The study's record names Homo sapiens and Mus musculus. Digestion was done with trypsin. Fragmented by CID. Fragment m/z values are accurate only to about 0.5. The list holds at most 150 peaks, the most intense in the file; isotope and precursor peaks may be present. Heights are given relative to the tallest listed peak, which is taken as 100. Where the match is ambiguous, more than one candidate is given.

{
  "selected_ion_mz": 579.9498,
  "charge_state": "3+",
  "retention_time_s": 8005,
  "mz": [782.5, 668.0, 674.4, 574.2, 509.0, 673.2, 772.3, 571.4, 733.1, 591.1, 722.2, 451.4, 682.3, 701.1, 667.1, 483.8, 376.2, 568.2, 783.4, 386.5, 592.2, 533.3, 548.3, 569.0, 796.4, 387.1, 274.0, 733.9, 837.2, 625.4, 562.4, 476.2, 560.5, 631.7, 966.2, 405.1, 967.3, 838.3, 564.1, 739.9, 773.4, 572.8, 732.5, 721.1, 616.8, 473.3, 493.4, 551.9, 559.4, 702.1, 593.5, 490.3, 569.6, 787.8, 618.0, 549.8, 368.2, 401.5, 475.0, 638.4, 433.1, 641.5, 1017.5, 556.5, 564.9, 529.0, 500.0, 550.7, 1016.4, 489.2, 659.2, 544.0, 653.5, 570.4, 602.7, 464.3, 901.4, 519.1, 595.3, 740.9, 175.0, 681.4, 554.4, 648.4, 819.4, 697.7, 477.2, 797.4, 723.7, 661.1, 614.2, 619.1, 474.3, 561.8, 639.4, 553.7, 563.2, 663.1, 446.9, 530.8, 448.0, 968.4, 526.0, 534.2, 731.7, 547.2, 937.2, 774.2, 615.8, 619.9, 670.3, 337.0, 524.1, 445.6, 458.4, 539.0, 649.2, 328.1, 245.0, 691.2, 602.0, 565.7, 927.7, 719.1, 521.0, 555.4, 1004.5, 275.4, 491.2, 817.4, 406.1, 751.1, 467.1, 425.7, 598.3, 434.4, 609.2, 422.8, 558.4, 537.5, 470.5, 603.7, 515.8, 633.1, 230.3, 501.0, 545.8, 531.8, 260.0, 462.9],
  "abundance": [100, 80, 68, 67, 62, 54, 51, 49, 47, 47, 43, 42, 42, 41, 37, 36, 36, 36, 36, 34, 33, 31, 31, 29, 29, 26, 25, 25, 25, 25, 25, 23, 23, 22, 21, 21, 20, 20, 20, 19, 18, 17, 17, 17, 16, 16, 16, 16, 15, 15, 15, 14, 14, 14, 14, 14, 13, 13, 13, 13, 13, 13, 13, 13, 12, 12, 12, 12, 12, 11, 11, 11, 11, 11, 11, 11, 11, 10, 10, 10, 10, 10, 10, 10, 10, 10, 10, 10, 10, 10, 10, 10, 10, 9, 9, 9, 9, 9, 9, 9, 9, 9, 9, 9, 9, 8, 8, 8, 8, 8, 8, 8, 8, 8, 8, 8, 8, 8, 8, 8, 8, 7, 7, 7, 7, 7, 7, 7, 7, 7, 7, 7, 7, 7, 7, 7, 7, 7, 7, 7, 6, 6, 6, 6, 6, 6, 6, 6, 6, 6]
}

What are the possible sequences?
[TMT6plex]-DQSLVEDMDAMVR (confident, 99%)

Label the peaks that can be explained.
175.0 [y1], 274.0 [y2], 405.1 [y3], 406.1 [y3 iso1], 451.4 [b6(2+)], 476.2 [y4], 477.2 [y4 iso1], 483.8 [y8(2+)], 509.0 [b7(2+)], 533.3 [y9(2+)], 591.1 [y5], 631.7 [b9(2+)], 633.1 [y11(2+)], 667.1 [b10(2+)], 673.2 [b4], 722.2 [y6], 733.1 [b11(2+)], 772.3 [b5], 773.4 [b5 iso1], 782.5 [b12(2+)], 837.2 [y7], 901.4 [b6], 966.2 [y8], 1016.4 [b7]